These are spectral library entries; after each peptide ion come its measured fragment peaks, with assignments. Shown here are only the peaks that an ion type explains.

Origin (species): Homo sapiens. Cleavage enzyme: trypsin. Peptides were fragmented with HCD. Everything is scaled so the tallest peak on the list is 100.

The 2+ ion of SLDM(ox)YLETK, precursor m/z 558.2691
  173.129: 100 "a(2)"
  129.102: 28 "y(1)-H2O"
  136.076: 20 "immonium Y"
  248.161: 20 "y(2)"
  851.416: 19 "y(7)-CH4SO"
  201.124: 19 "b(2)"
  147.113: 17 "y(1)"
  263.070: 15 "internal-DM(ox)"
  359.193: 14 "y(3)-H2O"
  426.133: 13 "internal-DM(ox)Y"
  130.086: 13 "y(1)-NH3"
  653.351: 12 "y(5)"
  490.290: 8 "y(4)"
  249.161: 8 "internal-YL-CO"
  316.151: 8 "b(3)"
  377.205: 6 "y(3)"
  230.151: 6 "y(2)-H2O"
  915.405: 5 "y(7)"
  736.386: 4 "y(6)-CH4SO"
  243.134: 4 "internal-LE"
  800.389: 4 "y(6)"
  277.155: 4 "internal-YL"
  102.055: 4 "immonium E"
  215.140: 4 "internal-LE-CO"
  424.192: 3 "internal-M(ox)YL"
  229.120: 3 "internal-LD"
P(correct): 99%